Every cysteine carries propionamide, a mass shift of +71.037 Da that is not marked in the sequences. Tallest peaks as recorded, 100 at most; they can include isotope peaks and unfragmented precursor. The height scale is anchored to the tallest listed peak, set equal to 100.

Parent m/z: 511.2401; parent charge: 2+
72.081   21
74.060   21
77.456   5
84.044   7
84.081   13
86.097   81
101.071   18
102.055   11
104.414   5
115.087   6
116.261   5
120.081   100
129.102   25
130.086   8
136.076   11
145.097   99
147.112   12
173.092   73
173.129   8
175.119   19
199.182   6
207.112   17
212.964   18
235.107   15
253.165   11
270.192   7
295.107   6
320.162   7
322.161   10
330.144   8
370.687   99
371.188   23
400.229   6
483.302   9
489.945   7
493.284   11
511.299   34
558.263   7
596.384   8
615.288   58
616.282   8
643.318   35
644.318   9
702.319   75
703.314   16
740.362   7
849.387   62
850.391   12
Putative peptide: TAFSGGYYR
Probability correct: 0.99
Other candidates: nothing close
Mods: none
Calculated mass: 1020.4665 Da
Intensity explained: 51%
Cleavages seen: 5 of 8
Protein: Mitochondrial import inner membrane translocase subunit TIM14 (DNAJC19, Q3ZBN8)
Observed mass: 1020.466 Da
Order not shown by the fragments: T1-A2, G6-Y8
Peak assignments: a1 at 74.060; imm F at 120.081; imm Y at 136.076; a2 at 145.097; b2 at 173.092; y1 at 175.119; internal FS-CO at 207.112; internal FS at 235.107; b3 at 320.162; y4 at 558.263; y5 at 615.288; y6 at 702.319; y7 at 849.387; y7 M+1 at 850.391

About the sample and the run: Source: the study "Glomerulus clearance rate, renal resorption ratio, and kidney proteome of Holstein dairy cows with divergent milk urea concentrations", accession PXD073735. The sample material stems from Bos taurus. The protein sample was treated with trypsin for digestion. Instrument of acquisition: Q Exactive HF.